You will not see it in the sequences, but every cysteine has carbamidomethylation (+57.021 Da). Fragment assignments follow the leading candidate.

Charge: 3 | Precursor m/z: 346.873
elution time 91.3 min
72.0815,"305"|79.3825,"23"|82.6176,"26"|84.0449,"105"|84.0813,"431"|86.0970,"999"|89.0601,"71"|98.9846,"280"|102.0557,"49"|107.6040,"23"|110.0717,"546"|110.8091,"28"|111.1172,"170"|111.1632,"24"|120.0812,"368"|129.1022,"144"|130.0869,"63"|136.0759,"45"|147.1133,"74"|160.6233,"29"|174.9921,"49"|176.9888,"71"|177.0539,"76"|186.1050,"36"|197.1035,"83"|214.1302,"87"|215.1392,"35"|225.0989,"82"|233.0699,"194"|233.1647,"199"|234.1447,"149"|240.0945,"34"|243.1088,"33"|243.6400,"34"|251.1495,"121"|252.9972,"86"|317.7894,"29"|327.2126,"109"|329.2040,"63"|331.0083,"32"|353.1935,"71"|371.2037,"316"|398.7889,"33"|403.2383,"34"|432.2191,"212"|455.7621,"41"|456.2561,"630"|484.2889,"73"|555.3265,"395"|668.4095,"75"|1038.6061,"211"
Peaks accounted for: y(1) +K (147.11), y(2) +S (234.14), y(3) +H (371.20), y(3)++ (186.11), b(2) +GR (214.13), b(3) +L (327.21), b(4) +E (456.26), b(6) +IV (668.41), b(7)++ +H (403.24), y(1)-H2O (129.10), y(1)-NH3 (130.09), y(3)-H2O (353.19), b(2)-NH3 (197.10), precursor (1038.61), int HS (225.10), Imm-V (72.08), Imm-E-H2O (84.04), Imm-K-NH3 (84.08), Imm-L/I (86.10), Imm-E (102.06), Imm-H (110.07)
Proposed peptide: GRLEIVHSK (confidence 70%) / GRLEVIHSK (confidence 30%)
Neutral mass: 1037.597 Da

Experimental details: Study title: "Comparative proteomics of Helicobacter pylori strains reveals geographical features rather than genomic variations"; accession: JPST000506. The protein sample was treated with trypsin for digestion.